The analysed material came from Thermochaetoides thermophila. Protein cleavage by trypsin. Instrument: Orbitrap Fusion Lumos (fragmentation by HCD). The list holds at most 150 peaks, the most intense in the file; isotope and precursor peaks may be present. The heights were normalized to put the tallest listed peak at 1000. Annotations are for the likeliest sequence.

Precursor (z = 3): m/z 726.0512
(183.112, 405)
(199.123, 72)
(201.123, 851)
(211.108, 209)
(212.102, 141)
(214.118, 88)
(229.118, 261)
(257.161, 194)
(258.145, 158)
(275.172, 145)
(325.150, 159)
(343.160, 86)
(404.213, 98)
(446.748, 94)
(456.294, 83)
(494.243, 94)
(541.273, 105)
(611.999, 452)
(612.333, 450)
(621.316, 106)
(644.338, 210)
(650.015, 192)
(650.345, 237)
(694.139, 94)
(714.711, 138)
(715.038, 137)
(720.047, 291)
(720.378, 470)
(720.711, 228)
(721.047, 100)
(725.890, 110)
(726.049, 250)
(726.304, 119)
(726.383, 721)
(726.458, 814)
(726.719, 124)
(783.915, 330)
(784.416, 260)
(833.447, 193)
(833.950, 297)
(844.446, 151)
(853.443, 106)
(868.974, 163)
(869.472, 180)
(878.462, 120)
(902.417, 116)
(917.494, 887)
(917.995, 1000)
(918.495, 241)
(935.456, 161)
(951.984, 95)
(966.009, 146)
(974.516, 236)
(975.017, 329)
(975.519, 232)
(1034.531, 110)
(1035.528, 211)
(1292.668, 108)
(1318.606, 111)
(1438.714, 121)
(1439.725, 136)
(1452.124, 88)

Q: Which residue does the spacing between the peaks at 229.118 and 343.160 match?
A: The distance between the peaks is 114.042, which fits the residue mass of asparagine (N), 114.043.

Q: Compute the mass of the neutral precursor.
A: Neutral mass = 3 × (m/z − 1.00728) = 2175.132 Da.

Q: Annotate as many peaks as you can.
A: 201.12 = a2 | 211.11 = b2-H2O | 212.10 = int NP | 214.12 = int VN | 229.12 = b2 | 257.16 = y2-H2O | 258.15 = y2-NH3 | 275.17 = y2 | 325.15 = b3-H2O | 343.16 = b3 | 404.21 = y3 | 541.27 = y4 | 612.00 = y15 3+ | 612.33 = y15 3+ isotope | 650.02 = y16 3+ | 650.35 = y16 3+ isotope | 720.05 = prec-H2O 3+ | 720.38 = prec-NH3 3+ | 720.71 = prec-NH3 3+ isotope | 721.05 = prec-NH3 3+ 2nd isotope | 726.05 = prec 3+ | 783.92 = y12 2+ | 784.42 = y12 2+ isotope | 833.45 = y13 2+ | 833.95 = y13 2+ isotope | 868.97 = y14 2+ | 869.47 = y14 2+ isotope | 878.46 = b15-NH3 2+ | 917.49 = y15 2+ | 918.00 = y15 2+ isotope | 918.50 = y15 2+ 2nd isotope | 966.01 = y16-NH3 2+ | 974.52 = y16 2+ | 975.02 = y16 2+ isotope | 975.52 = y16 2+ 2nd isotope | 1292.67 = y10-H2O | 1438.71 = y11 | 1439.73 = y11 isotope

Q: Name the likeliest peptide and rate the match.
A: EVNPAVKQEEERLLHEQK
Conf.: very strong